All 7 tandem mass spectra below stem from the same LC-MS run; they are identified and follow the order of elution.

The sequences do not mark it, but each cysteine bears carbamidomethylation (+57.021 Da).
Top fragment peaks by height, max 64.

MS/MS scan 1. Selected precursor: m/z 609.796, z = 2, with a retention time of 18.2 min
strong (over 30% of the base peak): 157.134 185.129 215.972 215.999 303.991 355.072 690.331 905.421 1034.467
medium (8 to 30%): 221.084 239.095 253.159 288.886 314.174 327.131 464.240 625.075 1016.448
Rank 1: AIESQPESTEK (confidence 0.90)
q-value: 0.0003
Annotation: a2 (157.13) | b2 (185.13) | b3 (314.17) | y4 (464.24) | y6 (690.33) | y8 (905.42) | y9-H2O (1016.45) | y9 (1034.47)

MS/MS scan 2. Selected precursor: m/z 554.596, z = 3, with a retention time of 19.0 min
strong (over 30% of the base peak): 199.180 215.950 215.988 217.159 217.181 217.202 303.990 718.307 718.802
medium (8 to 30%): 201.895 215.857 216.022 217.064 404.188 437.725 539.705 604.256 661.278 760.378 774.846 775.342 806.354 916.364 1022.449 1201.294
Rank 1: LLNNGQTDGSEDRDK (confidence 0.90)
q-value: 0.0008
Annotation: a2 (199.18) | y11^2 (604.26) | y12^2 (661.28) | y13^2 (718.31) | y13^2+i (718.80) | y14^2 (774.85) | y14^2+i (775.34) | y7 (806.35) | y9 (1022.45)

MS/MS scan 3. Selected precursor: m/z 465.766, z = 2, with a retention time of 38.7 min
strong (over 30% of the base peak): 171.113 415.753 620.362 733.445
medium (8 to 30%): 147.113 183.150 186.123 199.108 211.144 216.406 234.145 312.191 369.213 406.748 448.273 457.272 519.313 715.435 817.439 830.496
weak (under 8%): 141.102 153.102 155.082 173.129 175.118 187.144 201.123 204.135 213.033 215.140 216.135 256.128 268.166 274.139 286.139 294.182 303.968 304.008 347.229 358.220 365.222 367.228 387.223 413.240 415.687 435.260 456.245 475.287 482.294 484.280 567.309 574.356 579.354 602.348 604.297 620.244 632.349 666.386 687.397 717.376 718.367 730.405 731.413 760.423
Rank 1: LGDAVSALGK (confidence 0.90)
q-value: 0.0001
Annotation: y1 (147.11) | b2-H2O (153.10) | b2 (171.11) | y2-H2O (186.12) | y2 (204.14) | b3 (286.14) | b5 (456.25) | y5-H2O (457.27) | y5 (475.29) | y6 (574.36) | y8 (760.42) | y9 (817.44)

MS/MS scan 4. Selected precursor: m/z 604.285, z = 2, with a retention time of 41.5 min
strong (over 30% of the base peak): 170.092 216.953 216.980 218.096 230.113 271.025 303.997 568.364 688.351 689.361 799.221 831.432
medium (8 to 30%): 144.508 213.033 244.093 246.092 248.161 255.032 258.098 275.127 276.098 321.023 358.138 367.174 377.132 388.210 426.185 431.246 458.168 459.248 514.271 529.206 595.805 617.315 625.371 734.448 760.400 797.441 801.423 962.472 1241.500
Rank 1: NMMAAPLM[+15.9949]QGK (confidence 0.90)
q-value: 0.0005
Annotation: a2 (218.10) | b2 (246.09) | b3 (377.13) | y6 (689.36) | y7 (760.40) | y8 (831.43) | y9 (962.47)

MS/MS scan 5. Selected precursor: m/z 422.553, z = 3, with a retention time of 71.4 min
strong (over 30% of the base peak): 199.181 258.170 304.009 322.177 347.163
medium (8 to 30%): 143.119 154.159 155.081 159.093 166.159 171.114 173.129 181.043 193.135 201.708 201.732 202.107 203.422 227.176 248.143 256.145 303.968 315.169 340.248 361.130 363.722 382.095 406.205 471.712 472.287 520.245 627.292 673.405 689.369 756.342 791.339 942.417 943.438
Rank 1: ILPWEWHER (confidence 0.99)
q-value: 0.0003
Annotation: immonium W (159.09) | a2 (199.18) | b2 (227.18) | y7^3 (347.16) | y6^2 (471.71) | y7^2 (520.25) | y4 (627.29) | y5 (756.34) | y6 (942.42)

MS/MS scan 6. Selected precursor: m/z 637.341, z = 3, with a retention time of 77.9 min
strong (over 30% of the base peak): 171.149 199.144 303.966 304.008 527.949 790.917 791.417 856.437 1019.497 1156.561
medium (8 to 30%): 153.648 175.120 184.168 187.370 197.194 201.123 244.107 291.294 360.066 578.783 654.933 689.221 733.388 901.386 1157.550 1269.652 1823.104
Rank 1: VVMPTIIHTEAEDVSLR (confidence 0.90)
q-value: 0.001
Annotation: a2 (171.15) | y1 (175.12) | b2 (199.14) | internal SL (201.12) | y10^2 (578.78) | y13-H2O^2 (733.39) | y14^2 (790.92) | y14^2+i (791.42) | y15^2 (856.44) | y9 (1019.50) | y10 (1156.56) | y11 (1269.65)

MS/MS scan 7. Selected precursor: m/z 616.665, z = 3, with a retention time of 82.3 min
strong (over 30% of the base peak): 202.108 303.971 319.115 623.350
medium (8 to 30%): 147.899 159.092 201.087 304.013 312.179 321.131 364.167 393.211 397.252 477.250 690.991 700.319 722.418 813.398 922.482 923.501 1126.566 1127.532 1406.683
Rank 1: NPFFHGIIAEVPEHLK (confidence 0.90)
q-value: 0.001
Annotation: internal AE (201.09) | y5^2 (312.18) | y3 (397.25) | y5 (623.35) | b6 (700.32) | y6 (722.42) | b7 (813.40) | b10 (1126.57)

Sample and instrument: Organism: Danio rerio. Conditions of this sample: material: photoreceptor outer segments (retina); genotype: bbs1 knockout; time: adult, 5 months; extract: sucrose gradient enriched outer segments. The enzyme used for digestion was trypsin. Instrument and fragmentation method: Q Exactive HF, HCD.